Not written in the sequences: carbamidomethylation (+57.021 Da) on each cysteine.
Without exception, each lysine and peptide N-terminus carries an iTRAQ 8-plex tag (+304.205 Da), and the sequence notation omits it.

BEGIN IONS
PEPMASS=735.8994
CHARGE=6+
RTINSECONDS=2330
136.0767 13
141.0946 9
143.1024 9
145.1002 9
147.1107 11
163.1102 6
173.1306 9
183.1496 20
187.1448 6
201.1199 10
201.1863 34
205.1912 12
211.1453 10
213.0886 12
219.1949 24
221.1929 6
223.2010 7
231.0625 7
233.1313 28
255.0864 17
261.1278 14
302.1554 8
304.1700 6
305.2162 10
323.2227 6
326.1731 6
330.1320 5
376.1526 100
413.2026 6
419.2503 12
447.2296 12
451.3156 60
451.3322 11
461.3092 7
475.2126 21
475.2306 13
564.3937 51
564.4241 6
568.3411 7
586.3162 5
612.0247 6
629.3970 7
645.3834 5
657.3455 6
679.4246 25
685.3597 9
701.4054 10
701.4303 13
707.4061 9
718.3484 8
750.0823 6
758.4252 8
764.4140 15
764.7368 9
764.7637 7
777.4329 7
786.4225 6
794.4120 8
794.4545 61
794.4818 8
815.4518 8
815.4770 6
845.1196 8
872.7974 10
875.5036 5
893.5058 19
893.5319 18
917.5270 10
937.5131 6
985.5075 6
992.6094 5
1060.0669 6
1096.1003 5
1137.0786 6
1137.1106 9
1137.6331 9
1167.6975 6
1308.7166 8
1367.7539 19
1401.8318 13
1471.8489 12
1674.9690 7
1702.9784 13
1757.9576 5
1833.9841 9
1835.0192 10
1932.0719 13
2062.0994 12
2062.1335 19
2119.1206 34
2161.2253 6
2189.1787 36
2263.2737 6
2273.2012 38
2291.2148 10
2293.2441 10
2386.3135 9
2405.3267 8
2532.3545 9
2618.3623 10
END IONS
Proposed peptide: RQPEGPKPGFMVEGATLETVTPIPYDVVNDLK
Confidence in the match: 90%
PTMs: only the fixed ones | Theoretical neutral mass: 4409.4073 Da | Precursor error: -12.4 ppm | Intensity explained: 33% | Backbone bonds with an ion: 12 of 31 | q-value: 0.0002 | Observed mass: 4409.353 Da | Order not fixed by the main ion series: Q2-E4, G5-K7, P8-F10, V12-E13, A15-T16, L17-E18, T19-N29
Peak annotations: y1 451.3156, y2 564.3937, b16-H2O 2273.2012, b14 2119.1206, y3 679.4246, int PYDV 475.2126, b13 2062.1335, b16+++ 764.4140, Y immonium 136.0767, b7++ 701.4303, b7 1401.8318, b10 1702.9784, b11++ 917.5270, b16 2291.2148, b16-NH3++ 1137.6331, b11 1833.9841, b16-H2O++ 1137.1106, b17-H2O 2386.3135, b18+++ 845.1196, b19-H2O++ 1308.7166, b1 461.3092, b10+++ 568.3411, a10 1674.9690, b14++ 1060.0669, b4 815.4770, b11+++ 612.0247, y5-NH3 875.5036

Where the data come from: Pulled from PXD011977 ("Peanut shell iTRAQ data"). Species of origin: Arachis hypogaea. The proteins had been digested by trypsin. The instrument in this experiment was TripleTOF 5600.